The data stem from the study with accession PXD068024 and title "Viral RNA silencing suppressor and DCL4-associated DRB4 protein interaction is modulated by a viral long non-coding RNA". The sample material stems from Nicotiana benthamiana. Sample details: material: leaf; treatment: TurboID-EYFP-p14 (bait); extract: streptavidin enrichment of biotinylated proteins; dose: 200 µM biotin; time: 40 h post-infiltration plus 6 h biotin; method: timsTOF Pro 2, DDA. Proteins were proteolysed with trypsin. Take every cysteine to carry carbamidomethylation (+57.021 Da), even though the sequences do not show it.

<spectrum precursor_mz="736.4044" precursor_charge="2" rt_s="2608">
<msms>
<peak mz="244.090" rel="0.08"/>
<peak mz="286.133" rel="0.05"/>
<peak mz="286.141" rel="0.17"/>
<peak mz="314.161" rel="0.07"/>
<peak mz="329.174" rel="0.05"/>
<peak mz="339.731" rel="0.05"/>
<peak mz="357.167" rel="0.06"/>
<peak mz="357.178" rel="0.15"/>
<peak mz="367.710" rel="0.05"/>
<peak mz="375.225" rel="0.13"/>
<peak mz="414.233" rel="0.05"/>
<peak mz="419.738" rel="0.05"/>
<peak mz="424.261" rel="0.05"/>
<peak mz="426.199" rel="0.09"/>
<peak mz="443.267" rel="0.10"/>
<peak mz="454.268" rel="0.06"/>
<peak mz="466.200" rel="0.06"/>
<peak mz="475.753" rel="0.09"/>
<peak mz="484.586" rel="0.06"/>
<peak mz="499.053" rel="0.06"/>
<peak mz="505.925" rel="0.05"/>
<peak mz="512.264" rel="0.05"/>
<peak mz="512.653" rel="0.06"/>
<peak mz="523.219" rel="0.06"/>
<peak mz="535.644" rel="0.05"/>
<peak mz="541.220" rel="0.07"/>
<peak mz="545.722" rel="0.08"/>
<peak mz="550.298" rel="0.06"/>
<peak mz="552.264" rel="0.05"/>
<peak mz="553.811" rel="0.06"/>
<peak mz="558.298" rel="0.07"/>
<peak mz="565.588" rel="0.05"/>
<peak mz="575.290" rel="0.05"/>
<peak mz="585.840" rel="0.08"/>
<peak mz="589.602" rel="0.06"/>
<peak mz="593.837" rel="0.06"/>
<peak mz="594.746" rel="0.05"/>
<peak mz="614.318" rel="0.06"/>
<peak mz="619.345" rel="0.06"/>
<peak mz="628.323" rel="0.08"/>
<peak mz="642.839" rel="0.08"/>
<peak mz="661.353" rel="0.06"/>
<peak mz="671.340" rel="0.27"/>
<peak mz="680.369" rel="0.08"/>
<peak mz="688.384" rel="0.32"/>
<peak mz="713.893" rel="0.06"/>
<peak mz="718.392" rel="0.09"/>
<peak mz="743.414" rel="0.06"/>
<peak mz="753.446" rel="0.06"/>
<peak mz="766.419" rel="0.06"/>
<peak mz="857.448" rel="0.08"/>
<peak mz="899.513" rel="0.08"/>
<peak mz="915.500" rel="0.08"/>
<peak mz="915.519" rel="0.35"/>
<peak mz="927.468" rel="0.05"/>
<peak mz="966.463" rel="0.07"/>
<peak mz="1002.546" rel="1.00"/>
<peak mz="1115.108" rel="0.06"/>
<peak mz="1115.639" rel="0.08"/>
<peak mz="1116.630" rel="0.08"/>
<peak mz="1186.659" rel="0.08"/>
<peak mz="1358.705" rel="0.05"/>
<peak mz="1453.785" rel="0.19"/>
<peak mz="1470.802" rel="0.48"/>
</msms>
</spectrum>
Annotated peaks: {"375.225": "y3", "688.384": "y6", "915.519": "y8", "1002.546": "y9", "1115.639": "y10", "1186.659": "y11", "593.837": "y11^2", "1358.705": "y13", "286.141": "b3", "357.178": "b4", "671.340": "b7", "642.839": "y12-NH3^2", "766.419": "b8-H2O"}
Best hit: LGDALSNLAEIVEK [0.99]
Modifications: none
Formula: C64H110N16O23
Backbone bonds with an ion: 8 of 13
Neutral mass: 1470.794 Da